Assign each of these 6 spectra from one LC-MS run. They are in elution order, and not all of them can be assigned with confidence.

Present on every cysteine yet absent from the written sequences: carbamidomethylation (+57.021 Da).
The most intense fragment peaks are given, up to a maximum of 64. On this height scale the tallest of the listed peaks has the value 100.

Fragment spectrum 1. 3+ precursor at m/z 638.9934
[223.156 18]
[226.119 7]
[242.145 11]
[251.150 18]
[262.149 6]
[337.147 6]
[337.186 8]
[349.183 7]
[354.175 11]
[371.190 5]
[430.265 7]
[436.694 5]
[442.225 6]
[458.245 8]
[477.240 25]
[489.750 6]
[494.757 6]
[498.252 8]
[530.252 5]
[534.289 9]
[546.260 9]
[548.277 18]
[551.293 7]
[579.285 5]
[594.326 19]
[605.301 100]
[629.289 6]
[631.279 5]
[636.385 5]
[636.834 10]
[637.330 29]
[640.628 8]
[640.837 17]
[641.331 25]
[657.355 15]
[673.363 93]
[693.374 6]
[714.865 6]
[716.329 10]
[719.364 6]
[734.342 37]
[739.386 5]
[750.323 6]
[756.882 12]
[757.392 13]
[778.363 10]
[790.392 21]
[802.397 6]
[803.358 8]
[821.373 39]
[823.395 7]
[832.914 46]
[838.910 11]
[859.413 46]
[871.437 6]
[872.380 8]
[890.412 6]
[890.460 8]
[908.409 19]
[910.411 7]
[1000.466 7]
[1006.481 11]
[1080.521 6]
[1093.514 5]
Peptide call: HITLEYNENKPVTNSR, probability 99%
Modifications: none; Molecular formula: C82H131N25O28; Backbone bonds with an ion: 8 of 15
Peak annotations: 262.149 -> y(2) | 477.240 -> y(4) | 673.363 -> y(6) | 337.186 -> y(6)++ | 832.914 -> y(14)++ | 251.150 -> b(2) | 594.326 -> b(5) | 757.392 -> b(6) | 871.437 -> b(7) | 1000.466 -> b(8) | 739.386 -> b(6)-H2O | 223.156 -> a(2)

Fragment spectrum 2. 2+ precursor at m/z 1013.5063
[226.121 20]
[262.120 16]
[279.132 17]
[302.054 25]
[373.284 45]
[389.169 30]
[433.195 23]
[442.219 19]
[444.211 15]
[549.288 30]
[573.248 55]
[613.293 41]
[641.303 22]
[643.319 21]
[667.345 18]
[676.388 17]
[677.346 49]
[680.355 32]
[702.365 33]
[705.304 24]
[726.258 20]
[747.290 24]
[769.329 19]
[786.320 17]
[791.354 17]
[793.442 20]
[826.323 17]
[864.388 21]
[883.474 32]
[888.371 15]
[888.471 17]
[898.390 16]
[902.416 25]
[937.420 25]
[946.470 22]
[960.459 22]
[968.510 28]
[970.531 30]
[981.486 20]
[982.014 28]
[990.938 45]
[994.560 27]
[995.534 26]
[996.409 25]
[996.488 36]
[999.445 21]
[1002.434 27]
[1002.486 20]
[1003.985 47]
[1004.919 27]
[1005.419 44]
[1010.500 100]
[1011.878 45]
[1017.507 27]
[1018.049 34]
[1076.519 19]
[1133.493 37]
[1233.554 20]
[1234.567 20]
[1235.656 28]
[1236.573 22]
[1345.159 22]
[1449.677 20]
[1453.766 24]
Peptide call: GEEKEFAAEEISSM[+15.9949]VLIK, probability 90%
Modifications: oxidation on M14; Molecular formula: C88H144N20O32S; Backbone bonds with an ion: 5 of 17
Peak annotations: 373.284 -> y(3) | 793.442 -> y(7) | 1235.656 -> y(11) | 1453.766 -> y(13) | 444.211 -> b(4) | 573.248 -> b(5) | 791.354 -> b(7) | 1233.554 -> b(11) | 769.329 -> b(14)-NH3++ | 1234.567 -> b(11) 13C

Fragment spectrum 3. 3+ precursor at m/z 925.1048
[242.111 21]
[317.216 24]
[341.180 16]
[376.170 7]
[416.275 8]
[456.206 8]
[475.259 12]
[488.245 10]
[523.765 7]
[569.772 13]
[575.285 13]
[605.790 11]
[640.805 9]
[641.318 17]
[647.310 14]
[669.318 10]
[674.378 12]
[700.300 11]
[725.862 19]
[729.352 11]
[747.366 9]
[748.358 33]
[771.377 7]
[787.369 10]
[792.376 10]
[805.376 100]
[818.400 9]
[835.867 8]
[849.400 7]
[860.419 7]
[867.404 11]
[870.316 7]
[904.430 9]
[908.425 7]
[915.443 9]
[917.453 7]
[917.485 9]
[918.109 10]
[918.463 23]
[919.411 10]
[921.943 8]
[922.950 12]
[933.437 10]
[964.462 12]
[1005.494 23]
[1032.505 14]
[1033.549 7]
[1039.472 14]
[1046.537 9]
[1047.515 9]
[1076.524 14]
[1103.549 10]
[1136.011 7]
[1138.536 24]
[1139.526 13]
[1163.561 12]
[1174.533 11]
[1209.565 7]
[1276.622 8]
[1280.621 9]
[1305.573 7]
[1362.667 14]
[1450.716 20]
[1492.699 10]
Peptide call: YTGGSSSGSAAIVAAGLCSASLGTDGGGSVR, probability 90%
Modifications: only the fixed ones; Molecular formula: C112H185N35O45S; Backbone bonds with an ion: 13 of 30
Peak annotations: 475.259 -> y(5) | 647.310 -> y(7) | 748.358 -> y(8) | 805.376 -> y(9) | 918.463 -> y(10) | 1005.494 -> y(11) | 1076.524 -> y(12) | 1163.561 -> y(13) | 747.366 -> y(16)++ | 818.400 -> y(18)++ | 1039.472 -> b(12) | 1138.536 -> b(13) | 1209.565 -> b(14) | 1280.621 -> b(15) | 1450.716 -> b(17) | 787.369 -> y(9)-H2O | 1305.573 -> y(14)-H2O

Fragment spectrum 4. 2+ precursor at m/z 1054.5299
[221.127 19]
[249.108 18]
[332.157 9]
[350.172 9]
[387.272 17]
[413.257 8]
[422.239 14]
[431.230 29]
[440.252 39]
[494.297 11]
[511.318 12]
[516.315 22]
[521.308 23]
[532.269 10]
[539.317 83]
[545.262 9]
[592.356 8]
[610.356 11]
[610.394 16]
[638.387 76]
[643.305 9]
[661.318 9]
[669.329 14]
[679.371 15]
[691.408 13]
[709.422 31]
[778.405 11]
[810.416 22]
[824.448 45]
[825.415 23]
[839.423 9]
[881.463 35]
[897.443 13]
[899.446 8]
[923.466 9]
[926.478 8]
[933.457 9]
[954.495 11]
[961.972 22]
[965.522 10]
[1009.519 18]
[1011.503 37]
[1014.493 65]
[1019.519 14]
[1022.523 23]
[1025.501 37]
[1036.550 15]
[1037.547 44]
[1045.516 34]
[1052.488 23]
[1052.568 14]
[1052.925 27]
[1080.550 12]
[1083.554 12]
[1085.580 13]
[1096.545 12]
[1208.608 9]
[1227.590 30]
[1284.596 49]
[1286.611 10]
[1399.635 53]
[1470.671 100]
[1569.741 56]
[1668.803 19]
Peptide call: VSGPVVVADGMAGAAM[+15.9949]YELVR, probability 70% / VSGPVVVADGM[+15.9949]AGAAMYELVR, probability 30%
Species: Arabidopsis thaliana
Peak annotations for the first candidate: 387.272 -> y(3) | 516.315 -> y(4) | 679.371 -> y(5) | 897.443 -> y(7) | 1025.501 -> y(9) | 1096.545 -> y(10) | 1227.590 -> y(11) | 1284.596 -> y(12) | 1399.635 -> y(13) | 1470.671 -> y(14) | 1569.741 -> y(15) | 1668.803 -> y(16) | 440.252 -> b(5) | 539.317 -> b(6) | 638.387 -> b(7) | 709.422 -> b(8) | 824.448 -> b(9) | 881.463 -> b(10) | 1083.554 -> b(12) | 422.239 -> b(5)-H2O | 521.308 -> b(6)-H2O | 691.408 -> b(8)-H2O | 610.394 -> a(7) | 1022.523 -> precursor-CH4SO++ | 1045.516 -> precursor-H2O++

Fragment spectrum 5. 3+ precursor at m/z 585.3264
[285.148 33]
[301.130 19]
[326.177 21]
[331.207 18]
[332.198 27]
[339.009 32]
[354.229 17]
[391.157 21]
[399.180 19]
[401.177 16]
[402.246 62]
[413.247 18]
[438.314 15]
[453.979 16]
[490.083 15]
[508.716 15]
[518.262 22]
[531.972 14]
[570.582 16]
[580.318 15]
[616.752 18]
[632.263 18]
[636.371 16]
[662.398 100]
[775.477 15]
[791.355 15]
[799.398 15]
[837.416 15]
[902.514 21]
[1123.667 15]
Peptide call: LAADFLANYIFLAVGR, probability 90%
Modifications: none; Molecular formula: C84H128N20O21; Backbone bonds with an ion: 5 of 15
Peak annotations: 331.207 -> y(3) | 402.246 -> y(4) | 662.398 -> y(6) | 775.477 -> y(7) | 518.262 -> b(5) | 799.398 -> b(8)-NH3 | 332.198 -> internal FLA

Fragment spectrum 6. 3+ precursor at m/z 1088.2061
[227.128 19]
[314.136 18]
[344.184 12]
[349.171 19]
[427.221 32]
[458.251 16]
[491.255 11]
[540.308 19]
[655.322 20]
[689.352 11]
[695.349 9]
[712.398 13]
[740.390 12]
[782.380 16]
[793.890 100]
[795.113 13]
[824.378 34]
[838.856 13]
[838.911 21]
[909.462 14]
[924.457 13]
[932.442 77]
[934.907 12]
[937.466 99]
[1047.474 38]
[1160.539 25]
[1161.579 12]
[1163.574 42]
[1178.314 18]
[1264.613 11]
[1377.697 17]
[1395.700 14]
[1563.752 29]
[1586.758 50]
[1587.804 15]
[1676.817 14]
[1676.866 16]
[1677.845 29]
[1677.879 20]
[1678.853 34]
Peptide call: TEIFGFEIPTEIEGIPSEILDPVNSWSDK, probability 90%
Modifications: none; Molecular formula: C149H224N32O50; Backbone bonds with an ion: 13 of 28
Peak annotations: 349.171 -> y(3) | 932.442 -> y(8) | 1047.474 -> y(9) | 1160.539 -> y(10) | 1586.758 -> y(14) | 793.890 -> y(14)++ | 1163.574 -> y(21)++ | 344.184 -> b(3) | 491.255 -> b(4) | 695.349 -> b(6) | 824.378 -> b(7) | 937.466 -> b(8) | 1264.613 -> b(11) | 1377.697 -> b(12) | 1563.752 -> b(14) | 1676.866 -> b(15) | 314.136 -> internal PSE | 427.221 -> internal IPSE | 1677.879 -> b(15) 13C

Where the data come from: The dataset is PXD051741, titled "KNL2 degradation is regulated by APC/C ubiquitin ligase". Origin (species): Arabidopsis thaliana. Sample conditions: extract: IgG bead affinity purification, in-gel tryptic digest. The digestion used trypsin. The instrument was maXis.